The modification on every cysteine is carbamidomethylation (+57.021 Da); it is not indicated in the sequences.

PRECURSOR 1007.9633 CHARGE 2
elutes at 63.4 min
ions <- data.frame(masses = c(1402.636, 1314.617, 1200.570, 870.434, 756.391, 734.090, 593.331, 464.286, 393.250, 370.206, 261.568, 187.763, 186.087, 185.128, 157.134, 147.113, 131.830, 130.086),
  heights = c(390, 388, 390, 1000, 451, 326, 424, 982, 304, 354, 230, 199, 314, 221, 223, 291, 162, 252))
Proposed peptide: LAGQEDSNGCINYEAFVK
P(correct): 0.99
PTMs: only the fixed ones | Chemical formula: C86H131N23O31S | Calculated mass: 2013.9102 Da | Bonds covered: 10 of 17 | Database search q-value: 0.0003
Peak assignments:
  870.434 y7
  464.286 y4
  756.391 y6
  593.331 y5
  1200.570 y10
  1314.617 y11
  370.206 b4
  186.087 int. GQ
  393.250 y3
  147.113 y1
  130.086 y1-NH3
  157.134 a2
  185.128 b2

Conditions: Organism: Mus musculus. Laser microdissection of type I and II soleus fiber sarcoplasm; formic acid lysis, reduction/alkylation, tryptic digestion; ~200 ng peptides on UltiMate 3000 nano LC coupled to Q Exactive, label-free DDA; Mascot search, spectral counting. Sample details: material: soleus muscle fiber sarcoplasm, laser-microdissected; extract: tryptic digest. The protease used was trypsin. The instrument in this experiment was Q Exactive.